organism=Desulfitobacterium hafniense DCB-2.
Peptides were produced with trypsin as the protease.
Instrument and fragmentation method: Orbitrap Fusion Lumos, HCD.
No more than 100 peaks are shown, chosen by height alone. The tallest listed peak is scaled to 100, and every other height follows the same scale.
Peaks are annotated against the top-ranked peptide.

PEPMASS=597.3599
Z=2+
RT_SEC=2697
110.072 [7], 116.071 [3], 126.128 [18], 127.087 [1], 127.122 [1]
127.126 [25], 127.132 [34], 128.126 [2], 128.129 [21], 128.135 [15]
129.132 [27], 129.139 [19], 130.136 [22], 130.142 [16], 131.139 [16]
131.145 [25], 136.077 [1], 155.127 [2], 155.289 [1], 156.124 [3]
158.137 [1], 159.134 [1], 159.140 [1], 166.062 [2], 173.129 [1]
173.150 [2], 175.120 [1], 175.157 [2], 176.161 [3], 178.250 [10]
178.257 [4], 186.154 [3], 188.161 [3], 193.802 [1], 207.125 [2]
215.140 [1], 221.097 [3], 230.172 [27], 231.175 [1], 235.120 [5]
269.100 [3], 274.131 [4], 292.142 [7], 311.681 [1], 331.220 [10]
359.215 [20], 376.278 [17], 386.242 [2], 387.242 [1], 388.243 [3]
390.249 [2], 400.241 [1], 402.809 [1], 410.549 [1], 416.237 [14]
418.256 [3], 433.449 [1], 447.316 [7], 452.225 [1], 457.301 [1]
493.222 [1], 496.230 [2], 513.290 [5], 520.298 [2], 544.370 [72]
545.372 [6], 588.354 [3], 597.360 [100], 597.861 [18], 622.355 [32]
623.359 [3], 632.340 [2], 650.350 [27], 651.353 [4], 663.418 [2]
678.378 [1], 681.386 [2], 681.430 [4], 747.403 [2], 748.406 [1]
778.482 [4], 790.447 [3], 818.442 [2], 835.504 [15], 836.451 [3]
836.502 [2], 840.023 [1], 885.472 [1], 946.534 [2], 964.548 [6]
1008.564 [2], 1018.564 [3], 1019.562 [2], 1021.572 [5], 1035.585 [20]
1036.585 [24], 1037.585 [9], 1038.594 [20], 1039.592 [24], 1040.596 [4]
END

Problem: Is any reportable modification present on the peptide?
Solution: Yes, it has a TMT 6/10/11-plex tag on the N-terminus and a TMT 6/10/11-plex tag on K7.

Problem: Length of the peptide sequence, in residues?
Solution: Number of residues: 7.

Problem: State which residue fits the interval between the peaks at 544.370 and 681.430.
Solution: Subtraction gives 137.060, which matches the residue mass of histidine (H) (137.059).

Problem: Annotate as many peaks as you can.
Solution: {"376.278": "y(1)", "447.316": "y(2)", "544.370": "y(3)", "681.430": "y(4)", "778.482": "y(5)", "835.504": "y(6)", "418.256": "y(6)^2", "359.215": "b(1)", "416.237": "b(2)", "513.290": "b(3)", "650.350": "b(4)", "747.403": "b(5)", "818.442": "b(6)", "663.418": "y(4)-H2O", "632.340": "b(4)-H2O", "331.220": "a(1)", "388.243": "a(2)", "622.355": "a(4)", "790.447": "a(6)", "588.354": "prec-H2O^2", "597.360": "prec^2", "207.125": "int. PH-CO", "235.120": "int. PH", "292.142": "int. GPH", "110.072": "immonium H", "230.172": "tag ion", "126.128": "tag reporter", "127.122": "tag reporter", "127.126": "tag reporter", "127.132": "tag reporter", "128.126": "tag reporter", "128.129": "tag reporter", "128.135": "tag reporter", "129.132": "tag reporter", "129.139": "tag reporter", "130.136": "tag reporter", "130.142": "tag reporter", "131.139": "tag reporter", "131.145": "tag reporter", "231.175": "tag ion iso1", "545.372": "y(3) iso1", "597.861": "prec^2 iso1", "623.359": "a(4) iso1", "651.353": "b(4) iso1", "748.406": "b(5) iso1", "836.502": "y(6) iso1"}

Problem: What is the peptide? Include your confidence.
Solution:
  (+229.16)-EGPHPAK(+229.16): firm

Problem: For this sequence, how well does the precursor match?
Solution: theoretical_mz=597.3558; error=+6.9 ppm.

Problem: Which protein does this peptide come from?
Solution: Ribosomal RNA small subunit methyltransferase H (rsmH, B8FT64), residues 197 to 203.

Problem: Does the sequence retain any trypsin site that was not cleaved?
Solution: The peptide contains none.

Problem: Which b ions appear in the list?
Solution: b1, b2, b3, b4, b5 and b6.